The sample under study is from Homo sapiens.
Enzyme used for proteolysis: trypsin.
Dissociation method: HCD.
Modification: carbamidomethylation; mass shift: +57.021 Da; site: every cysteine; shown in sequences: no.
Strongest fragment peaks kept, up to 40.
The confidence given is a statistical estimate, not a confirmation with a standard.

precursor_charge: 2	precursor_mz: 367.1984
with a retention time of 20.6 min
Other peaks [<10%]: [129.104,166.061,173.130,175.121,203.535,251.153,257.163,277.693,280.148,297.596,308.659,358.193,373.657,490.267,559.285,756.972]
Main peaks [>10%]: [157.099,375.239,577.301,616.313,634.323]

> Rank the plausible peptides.
VGSDTVR (near certain, 99%)

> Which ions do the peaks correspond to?
y6 at 634.323; y5 at 577.301; y3 at 375.239; y6-H2O at 616.313; b2 at 157.099; a2 at 129.104; y1 at 175.121; y4 at 490.267; y5-H2O++ at 280.148; prec-H2O++ at 358.193; y6-H2O++ at 308.659; y2-NH3 at 257.163; y5-H2O at 559.285

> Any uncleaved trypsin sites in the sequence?
Missed cleavages: none.

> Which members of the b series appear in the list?
b2.

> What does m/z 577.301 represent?
m/z 577.301 is due to y5, that is, the last 5 residues (SDTVR), charge 1+.